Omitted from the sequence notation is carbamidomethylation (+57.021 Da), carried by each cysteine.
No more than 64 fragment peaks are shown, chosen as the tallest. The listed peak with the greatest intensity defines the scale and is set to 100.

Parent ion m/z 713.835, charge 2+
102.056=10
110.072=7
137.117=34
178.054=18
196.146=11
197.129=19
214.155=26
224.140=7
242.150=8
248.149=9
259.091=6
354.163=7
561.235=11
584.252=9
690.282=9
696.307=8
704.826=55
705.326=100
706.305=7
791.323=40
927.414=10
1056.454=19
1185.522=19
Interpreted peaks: 561.24 is y4 | 690.28 is y5 | 791.32 is y6 | 927.41 is y7 | 1056.45 is y8 | 1185.52 is y9 | 242.15 is b2 | 584.25 is y9-H2O++ | 224.14 is b2-H2O | 354.16 is b3-NH3 | 214.16 is a2 | 704.83 is p-H2O++ | 705.33 is p-NH3++ | 259.09 is int EE | 102.06 is immonium E
Best candidate: QLEEK[+8.0142]TEECSR[+10.0083]
Confidence: high
Chemical formula: C43[13C]12H93N11[15N]6O24S; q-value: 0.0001; From protein: Cingulin (CGN, Q9P2M7)

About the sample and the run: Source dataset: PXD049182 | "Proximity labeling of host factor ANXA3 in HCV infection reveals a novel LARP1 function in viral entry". Conditions of this sample: organism: Homo sapiens; hepatitis C virus; strain: Huh7.5; material: cell lysate streptavidin pull-down; extract: biotinylated proteins, streptavidin enrichment, in-gel trypsin digest. The sample was digested using trypsin. Instrument: Q Exactive; fragmentation: HCD.